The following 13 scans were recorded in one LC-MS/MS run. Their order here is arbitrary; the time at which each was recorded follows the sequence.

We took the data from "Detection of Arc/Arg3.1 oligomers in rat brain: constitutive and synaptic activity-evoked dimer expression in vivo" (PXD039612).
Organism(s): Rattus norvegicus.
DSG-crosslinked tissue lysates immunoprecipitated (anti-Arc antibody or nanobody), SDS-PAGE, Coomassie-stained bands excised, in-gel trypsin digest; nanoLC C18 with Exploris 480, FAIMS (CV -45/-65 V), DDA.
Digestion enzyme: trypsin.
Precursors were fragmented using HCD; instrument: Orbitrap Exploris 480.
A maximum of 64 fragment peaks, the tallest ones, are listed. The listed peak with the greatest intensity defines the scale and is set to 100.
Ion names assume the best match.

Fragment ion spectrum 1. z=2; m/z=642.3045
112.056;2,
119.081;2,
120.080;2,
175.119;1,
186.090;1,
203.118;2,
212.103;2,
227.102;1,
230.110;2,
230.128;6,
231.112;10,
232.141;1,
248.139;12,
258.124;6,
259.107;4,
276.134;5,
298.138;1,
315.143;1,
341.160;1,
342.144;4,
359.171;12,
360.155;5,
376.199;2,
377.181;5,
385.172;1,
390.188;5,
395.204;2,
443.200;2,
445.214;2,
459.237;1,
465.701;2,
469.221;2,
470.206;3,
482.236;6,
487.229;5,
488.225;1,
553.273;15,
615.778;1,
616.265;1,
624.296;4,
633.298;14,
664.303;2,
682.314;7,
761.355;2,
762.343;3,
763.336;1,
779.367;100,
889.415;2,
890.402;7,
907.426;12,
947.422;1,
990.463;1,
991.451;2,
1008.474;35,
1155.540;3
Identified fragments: 175.119 y1 +R | 232.141 y2 +G | 395.204 y3 +Y | 482.236 y4 +S | 553.273 y5 +A | 682.314 y6 +E | 779.367 y7 +P | 390.188 y7^2+ | 907.426 y8 +Q | 1008.474 y9 +T | 1155.540 y10 +F | 276.134 b2 +QF | 377.181 b3 +T | 664.303 y6-H2O | 761.355 y7-H2O | 762.343 y7-NH3 | 890.402 y8-NH3 | 445.214 y8-H2O^2+ | 990.463 y9-H2O | 991.451 y9-NH3 | 258.124 b2-H2O | 259.107 b2-NH3 | 359.171 b3-H2O | 360.155 b3-NH3 | 487.229 b4-H2O | 248.139 a2 | 633.298 p-H2O^2+ | 227.102 int. PE | 298.138 int. PEA | 385.172 int. PEAS | 120.080 imm F
Ranked matches:
  QFTQPEASYGR (0.99)
Elution time: 29.0 minutes

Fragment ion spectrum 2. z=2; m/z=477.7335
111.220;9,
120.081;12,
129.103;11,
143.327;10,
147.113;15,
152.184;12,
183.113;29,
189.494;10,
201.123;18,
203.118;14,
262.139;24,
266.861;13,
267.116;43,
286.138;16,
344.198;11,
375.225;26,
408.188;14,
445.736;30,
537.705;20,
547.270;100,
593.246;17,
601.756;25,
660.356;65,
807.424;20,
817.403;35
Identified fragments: 147.113 y1 +K | 262.139 y2 +D | 375.225 y3 +L | 547.270 y5 +GD | 660.356 y6 +I | 807.424 y7 +F | 408.188 b3 +M[+15.9949]FI | 129.103 y1-H2O | 344.198 b3-CH4SO | 267.116 a2 | 445.736 p-CH4SO^2+ | 286.138 int. IGD | 120.081 imm F
Ranked matches:
  M[+15.9949]FIGDLDK (0.99)
Elution time: 41.0 minutes

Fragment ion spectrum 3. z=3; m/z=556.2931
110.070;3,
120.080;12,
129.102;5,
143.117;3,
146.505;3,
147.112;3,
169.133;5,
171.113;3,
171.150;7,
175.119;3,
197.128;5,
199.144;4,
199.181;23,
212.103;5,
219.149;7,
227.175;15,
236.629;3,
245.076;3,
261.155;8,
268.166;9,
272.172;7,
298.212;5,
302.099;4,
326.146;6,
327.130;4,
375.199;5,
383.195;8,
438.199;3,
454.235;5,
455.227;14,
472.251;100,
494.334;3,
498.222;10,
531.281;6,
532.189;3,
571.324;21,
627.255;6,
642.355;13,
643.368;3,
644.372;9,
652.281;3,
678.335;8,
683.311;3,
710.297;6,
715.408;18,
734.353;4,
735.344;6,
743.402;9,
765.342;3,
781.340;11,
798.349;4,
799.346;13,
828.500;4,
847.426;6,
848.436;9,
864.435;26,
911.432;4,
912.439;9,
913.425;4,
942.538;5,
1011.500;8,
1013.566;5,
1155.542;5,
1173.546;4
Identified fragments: 147.112 y1 +K | 261.155 y2 +N | 375.199 y3 +N | 472.251 y4 +P | 236.629 y4^2+ | 571.324 y5 +V | 642.355 y6 +A | 743.402 y7 +T | 1173.546 y11 | 227.175 b2 +LI | 298.212 b3 +A | 494.334 b5 +PV | 129.102 y1-H2O | 455.227 y4-NH3 | 199.181 a2 | 143.117 int. VA-CO | 169.133 int. PV-CO | 171.113 int. VA | 197.128 int. PV | 212.103 int. PN | 245.076 int. DE | 268.166 int. APV | 302.099 int. ADD | 326.146 int. PNN | 383.195 int. PVAD | 498.222 int. PVADD
Ranked matches:
  LIAPVADDETAVPNNK (0.99)
Elution time: 45.6 minutes

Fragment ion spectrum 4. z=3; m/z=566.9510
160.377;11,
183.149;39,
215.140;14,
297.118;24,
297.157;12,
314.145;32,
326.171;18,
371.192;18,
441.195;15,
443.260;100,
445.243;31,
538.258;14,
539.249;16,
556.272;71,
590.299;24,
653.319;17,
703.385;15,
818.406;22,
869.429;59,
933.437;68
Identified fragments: 443.260 y4 | 590.299 y5 +M[+15.9949] | 703.385 y6 +L | 818.406 y7 +D | 933.437 y8 +D | 371.192 b3 +LEQ | 556.272 b5 +GQ | 653.319 b6 +P | 538.258 b5-H2O | 539.249 b5-NH3 | 215.140 a2 | 297.157 int. PAQ | 314.145 int. QGQ | 326.171 int. PID | 441.195 int. PIDD
Ranked matches:
  LEQGQPIDDLM[+15.9949]PAQK (0.99)
Elution time: 43.7 minutes

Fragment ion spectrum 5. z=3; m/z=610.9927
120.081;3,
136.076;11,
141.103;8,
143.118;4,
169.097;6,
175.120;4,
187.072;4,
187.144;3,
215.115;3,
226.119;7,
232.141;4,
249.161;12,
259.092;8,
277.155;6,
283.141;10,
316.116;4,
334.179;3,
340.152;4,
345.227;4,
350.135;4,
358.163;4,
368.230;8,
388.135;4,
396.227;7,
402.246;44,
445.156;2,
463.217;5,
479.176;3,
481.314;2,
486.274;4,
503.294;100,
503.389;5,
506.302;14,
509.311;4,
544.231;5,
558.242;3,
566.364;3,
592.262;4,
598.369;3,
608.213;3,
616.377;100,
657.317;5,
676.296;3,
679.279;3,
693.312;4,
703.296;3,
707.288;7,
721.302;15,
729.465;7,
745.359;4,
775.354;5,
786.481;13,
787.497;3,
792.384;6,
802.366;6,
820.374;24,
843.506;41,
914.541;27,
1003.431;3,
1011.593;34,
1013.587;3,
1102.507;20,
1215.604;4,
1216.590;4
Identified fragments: 175.120 y1 +R | 232.141 y2 +G | 345.227 y3 +I | 402.246 y4 +G | 503.294 y5 +T | 616.377 y6 +I | 729.465 y7 +I | 786.481 y8 +G | 843.506 y9 +G | 914.541 y10 +A | 1011.593 y11 +P | 506.302 y11^2+ | 277.155 b2 +LY | 334.179 b3 +G | 463.217 b4 +E | 592.262 b5 +E | 721.302 b6 +E | 820.374 b7 +V | 1102.507 b11 | 1215.604 b12 +I | 215.115 y2-NH3 | 486.274 y5-NH3 | 598.369 y6-H2O | 703.296 b6-H2O | 802.366 b7-H2O | 249.161 a2 | 693.312 a6 | 141.103 int. PA-CO | 169.097 int. PA | 187.072 int. GE | 226.119 int. PAG | 259.092 int. EE | 283.141 int. PAGG | 316.116 int. GEE | 340.152 int. EEV-H2O | 350.135 int. YGE | 358.163 int. EEV | 388.135 int. EEE | 396.227 int. PAGGI | 445.156 int. GEEE | 479.176 int. YGEE | 509.311 int. PAGGII | 136.076 imm Y
Ranked matches:
  LYGEEEVPAGGIITGIGR (0.99)
Elution time: 78.7 minutes

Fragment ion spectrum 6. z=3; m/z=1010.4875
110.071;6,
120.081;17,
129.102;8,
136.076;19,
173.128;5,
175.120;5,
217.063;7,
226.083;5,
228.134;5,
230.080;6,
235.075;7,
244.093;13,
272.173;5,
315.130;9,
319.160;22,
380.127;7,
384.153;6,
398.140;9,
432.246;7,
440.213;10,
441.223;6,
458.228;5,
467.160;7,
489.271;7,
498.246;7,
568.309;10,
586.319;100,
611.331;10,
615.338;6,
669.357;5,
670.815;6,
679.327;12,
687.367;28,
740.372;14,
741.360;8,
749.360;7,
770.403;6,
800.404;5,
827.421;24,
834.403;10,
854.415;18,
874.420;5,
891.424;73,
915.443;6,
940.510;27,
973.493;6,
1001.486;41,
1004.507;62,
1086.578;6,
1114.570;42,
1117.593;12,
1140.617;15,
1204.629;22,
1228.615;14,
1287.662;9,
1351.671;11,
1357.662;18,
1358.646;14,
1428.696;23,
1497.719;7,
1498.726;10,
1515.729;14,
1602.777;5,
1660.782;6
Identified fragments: 319.160 y3 +GDK | 432.246 y4 +L | 489.271 y5 +G | 586.319 y6 +P | 687.367 y7 +T | 834.403 y8 +M[+15.9949] | 891.424 y9 +G | 1004.507 y10 +L | 1117.593 y11 +I | 1204.629 y12 +S | 1351.671 y13 +M[+15.9949] | 441.223 b4 | 498.246 b5 +G | 611.331 b6 +I | 740.372 b7 +E | 854.415 b8 +N | 1001.486 b9 +F | 1114.570 b10 +I | 1228.615 b11 +N | 1357.662 b12 +E | 679.327 b12^2+ | 1428.696 b13 +A | 1515.729 b14 +S | 568.309 y6-H2O | 669.357 y7-H2O | 770.403 y8-CH4SO | 827.421 y9-CH4SO | 940.510 y10-CH4SO | 1287.662 y13-CH4SO | 670.815 b12-NH3^2+ | 1497.719 b14-H2O | 749.360 b14-H2O^2+ | 1660.782 b15-H2O | 129.102 a2 | 973.493 a9 | 1086.578 a10 | 217.063 int. M[+15.9949]S-H2O | 226.083 int. EN-H2O | 228.134 int. IN | 235.075 int. M[+15.9949]S | 244.093 int. EN | 315.130 int. NEA | 380.127 int. SYM[+15.9949]-H2O | 398.140 int. SYM[+15.9949] | 440.213 int. PGLGD | 110.071 imm H | 120.081 imm F | 136.076 imm Y | 1498.726 b14-H2O 13C
Ranked matches:
  GVFHGIENFINEASYM[+15.9949]SILGM[+15.9949]TPGLGDK (0.99)
Elution time: 106.5 minutes

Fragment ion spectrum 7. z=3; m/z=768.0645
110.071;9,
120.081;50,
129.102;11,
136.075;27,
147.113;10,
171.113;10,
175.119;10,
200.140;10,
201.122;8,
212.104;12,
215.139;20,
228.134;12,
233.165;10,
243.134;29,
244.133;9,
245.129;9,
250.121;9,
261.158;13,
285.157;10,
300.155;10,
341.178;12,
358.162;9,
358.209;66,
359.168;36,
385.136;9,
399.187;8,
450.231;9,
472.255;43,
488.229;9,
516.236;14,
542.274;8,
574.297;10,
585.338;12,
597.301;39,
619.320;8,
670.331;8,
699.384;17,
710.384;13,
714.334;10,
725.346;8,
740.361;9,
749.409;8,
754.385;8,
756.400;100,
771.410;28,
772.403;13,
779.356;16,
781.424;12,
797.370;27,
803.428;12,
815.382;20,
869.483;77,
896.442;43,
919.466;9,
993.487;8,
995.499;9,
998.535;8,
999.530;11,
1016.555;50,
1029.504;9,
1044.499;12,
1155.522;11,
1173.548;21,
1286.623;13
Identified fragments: 147.113 y1 +K | 261.158 y2 +N | 358.209 y3 +P | 472.255 y4 +N | 585.338 y5 +L | 699.384 y6 +N | 756.400 y7 +G | 869.483 y8 +I | 1016.555 y9 +F | 243.134 b2 +IE | 300.155 b3 +G | 516.236 b5 +SE | 714.334 b7 +PT | 815.382 b8 +T | 1173.548 b11 +PFN | 1286.623 b12 +L | 129.102 y1-H2O | 244.133 y2-NH3 | 341.178 y3-NH3 | 999.530 y9-NH3 | 797.370 b8-H2O | 1155.522 b11-H2O | 215.139 a2 | 171.113 int. IG | 200.140 int. NL-CO | 212.104 int. NP | 228.134 int. NL | 245.129 int. PF | 285.157 int. IGN | 120.081 imm F
Ranked matches:
  IEGSEPTTPFNLFIGNLNPNK (0.99)
Elution time: 106.8 minutes

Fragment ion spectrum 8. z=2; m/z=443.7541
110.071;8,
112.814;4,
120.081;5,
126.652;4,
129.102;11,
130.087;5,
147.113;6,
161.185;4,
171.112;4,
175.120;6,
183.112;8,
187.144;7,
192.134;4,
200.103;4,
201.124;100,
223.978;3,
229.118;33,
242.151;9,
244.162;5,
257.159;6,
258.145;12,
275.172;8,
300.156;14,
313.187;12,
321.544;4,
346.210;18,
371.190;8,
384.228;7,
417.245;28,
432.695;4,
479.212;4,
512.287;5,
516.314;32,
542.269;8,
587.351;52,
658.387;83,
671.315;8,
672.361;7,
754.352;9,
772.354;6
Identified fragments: 147.113 y1 +K | 275.172 y2 +Q | 346.210 y3 +A | 417.245 y4 +A | 516.314 y5 +V | 587.351 y6 +A | 658.387 y7 +A | 229.118 b2 +DL | 300.156 b3 +A | 371.190 b4 +A | 129.102 y1-H2O | 130.087 y1-NH3 | 257.159 y2-H2O | 258.145 y2-NH3 | 201.124 a2 | 171.112 int. AV | 200.103 int. AQ | 242.151 int. AAV | 313.187 int. AAVA
Ranked matches:
  DLAAVAAQK (0.99)
Elution time: 26.5 minutes

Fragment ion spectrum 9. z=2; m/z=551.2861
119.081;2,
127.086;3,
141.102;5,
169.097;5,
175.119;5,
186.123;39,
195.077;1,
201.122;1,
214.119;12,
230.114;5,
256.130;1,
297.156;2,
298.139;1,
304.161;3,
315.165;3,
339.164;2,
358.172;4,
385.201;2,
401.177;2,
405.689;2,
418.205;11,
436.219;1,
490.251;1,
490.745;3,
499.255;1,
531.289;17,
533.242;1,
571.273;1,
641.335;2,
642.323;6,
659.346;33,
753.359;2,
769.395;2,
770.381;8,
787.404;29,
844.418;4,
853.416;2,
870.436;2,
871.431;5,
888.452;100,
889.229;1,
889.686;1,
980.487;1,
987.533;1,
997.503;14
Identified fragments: 175.119 y1 +R | 304.161 y2 +E | 418.205 y3 +N | 531.289 y4 +I | 659.346 y5 +Q | 787.404 y6 +Q | 888.452 y7 +T | 214.119 b2 +NV | 315.165 b3 +T | 401.177 y3-NH3 | 641.335 y5-H2O | 642.323 y5-NH3 | 769.395 y6-H2O | 770.381 y6-NH3 | 385.201 y6-H2O^2+ | 870.436 y7-H2O | 871.431 y7-NH3 | 436.219 y7-NH3^2+ | 297.156 b3-H2O | 298.139 b3-NH3 | 186.123 a2 | 201.122 int. VT | 230.114 int. TQ | 358.172 int. TQQ
Ranked matches:
  NVTQQINER (0.99)
Elution time: 18.8 minutes

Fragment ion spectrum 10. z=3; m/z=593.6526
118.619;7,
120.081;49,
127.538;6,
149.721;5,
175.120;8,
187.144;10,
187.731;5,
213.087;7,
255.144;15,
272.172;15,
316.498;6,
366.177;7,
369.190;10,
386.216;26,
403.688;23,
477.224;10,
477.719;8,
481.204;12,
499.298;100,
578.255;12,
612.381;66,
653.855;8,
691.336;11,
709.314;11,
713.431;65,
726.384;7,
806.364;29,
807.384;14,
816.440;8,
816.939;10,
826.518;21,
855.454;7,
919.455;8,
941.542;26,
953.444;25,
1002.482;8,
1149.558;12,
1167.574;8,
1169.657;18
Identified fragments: 175.120 y1 +R | 272.172 y2 +P | 386.216 y3 +N | 499.298 y4 +L | 612.381 y5 +L | 713.431 y6 +T | 826.518 y7 +L | 941.542 y8 +D | 1169.657 y10 +DL | 653.855 y11^2+ +H | 816.440 y14^2+ +PDI | 953.444 b8 | 477.224 b8^2+ | 1167.574 b10 +LT | 255.144 y2-NH3 | 369.190 y3-NH3 | 1149.558 b10-H2O | 213.087 int. PD | 366.177 int. DIH | 481.204 int. DIHD | 578.255 int. PDIHD | 120.081 imm F | 816.939 y14^2+ 13C
Ranked matches:
  FPDIHDLDLTLLNPR (0.99)
Elution time: 100.3 minutes

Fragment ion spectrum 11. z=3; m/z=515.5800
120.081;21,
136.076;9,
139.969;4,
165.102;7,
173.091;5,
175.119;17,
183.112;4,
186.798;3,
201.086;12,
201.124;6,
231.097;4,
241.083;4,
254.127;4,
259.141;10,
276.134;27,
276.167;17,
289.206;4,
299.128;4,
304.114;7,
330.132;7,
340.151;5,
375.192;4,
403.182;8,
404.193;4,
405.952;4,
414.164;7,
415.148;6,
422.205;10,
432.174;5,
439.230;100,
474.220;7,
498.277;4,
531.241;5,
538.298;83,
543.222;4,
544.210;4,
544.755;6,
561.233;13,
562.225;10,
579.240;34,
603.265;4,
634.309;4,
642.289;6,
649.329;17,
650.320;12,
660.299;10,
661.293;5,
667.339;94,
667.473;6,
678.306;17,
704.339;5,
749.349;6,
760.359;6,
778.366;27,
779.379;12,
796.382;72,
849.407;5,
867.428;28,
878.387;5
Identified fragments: 175.119 y1 +R | 276.167 y2 +T | 439.230 y3 +Y | 538.298 y4 +V | 667.339 y5 +E | 796.382 y6 +E | 867.428 y7 +A | 276.134 b2 +FQ | 579.240 b5 +STD | 678.306 b6 +V | 749.349 b7 +A | 878.387 b8 +E | 259.141 y2-NH3 | 422.205 y3-NH3 | 649.329 y5-H2O | 650.320 y5-NH3 | 778.366 y6-H2O | 849.407 y7-H2O | 561.233 b5-H2O | 660.299 b6-H2O | 173.091 int. AE-CO | 201.086 int. AE | 304.114 int. STD | 330.132 int. AEE | 403.182 int. STDV | 432.174 int. QSTD | 120.081 imm F | 136.076 imm Y
Ranked matches:
  FQSTDVAEEVYTR (0.99)
Elution time: 51.8 minutes

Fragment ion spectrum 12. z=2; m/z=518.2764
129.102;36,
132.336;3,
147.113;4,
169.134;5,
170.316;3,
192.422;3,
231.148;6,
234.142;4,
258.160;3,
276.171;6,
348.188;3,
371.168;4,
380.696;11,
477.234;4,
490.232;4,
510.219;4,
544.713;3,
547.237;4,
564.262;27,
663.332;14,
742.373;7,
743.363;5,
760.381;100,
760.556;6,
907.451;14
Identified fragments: 147.113 y1 +K | 234.142 y2 +S | 348.188 y3 +N | 477.234 y4 +E | 564.262 y5 +S | 663.332 y6 +V | 760.381 y7 +P | 380.696 y7^2+ | 907.451 y8 +F | 276.171 b2 +KF | 129.102 y1-H2O | 547.237 y5-NH3 | 742.373 y7-H2O | 743.363 y7-NH3 | 258.160 b2-H2O
Ranked matches:
  KFPVSENSK (0.99)
Elution time: 17.3 minutes

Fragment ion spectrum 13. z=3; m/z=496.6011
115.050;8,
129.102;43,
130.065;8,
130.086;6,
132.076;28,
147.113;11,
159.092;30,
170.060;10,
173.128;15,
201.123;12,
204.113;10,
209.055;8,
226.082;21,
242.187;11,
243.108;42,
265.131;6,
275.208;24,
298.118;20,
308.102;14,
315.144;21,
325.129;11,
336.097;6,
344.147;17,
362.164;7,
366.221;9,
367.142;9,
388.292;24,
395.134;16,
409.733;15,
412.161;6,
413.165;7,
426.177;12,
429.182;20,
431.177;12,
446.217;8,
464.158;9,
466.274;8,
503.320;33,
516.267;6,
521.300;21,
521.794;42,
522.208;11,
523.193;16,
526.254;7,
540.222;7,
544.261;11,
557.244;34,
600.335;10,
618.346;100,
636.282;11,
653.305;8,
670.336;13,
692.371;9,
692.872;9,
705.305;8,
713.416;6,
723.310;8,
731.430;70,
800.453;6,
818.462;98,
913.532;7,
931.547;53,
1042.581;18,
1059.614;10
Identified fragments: 147.113 y1 +K | 275.208 y2 +K | 388.292 y3 +L | 503.320 y4 +D | 618.346 y5 +D | 731.430 y6 +L | 366.221 y6^2+ | 818.462 y7 +S | 409.733 y7^2+ | 931.547 y8 +L | 466.274 y8^2+ | 1059.614 y9 +Q | 243.108 b2 +NQ | 429.182 b3 +W | 557.244 b4 +Q | 670.336 b5 +L | 129.102 y1-H2O | 130.086 y1-NH3 | 600.335 y5-H2O | 713.416 y6-H2O | 800.453 y7-H2O | 913.532 y8-H2O | 1042.581 y9-NH3 | 521.300 y9-H2O^2+ | 521.794 y9-NH3^2+ | 226.082 b2-NH3 | 412.161 b3-NH3 | 540.222 b4-NH3 | 653.305 b5-NH3 | 173.128 int. LS-CO | 201.123 int. LS | 242.187 int. LK | 315.144 int. QW | 344.147 int. LDD | 431.177 int. SLDD | 159.092 imm W
Ranked matches:
  NQWQLSLDDLKK (0.99)
Elution time: 63.3 minutes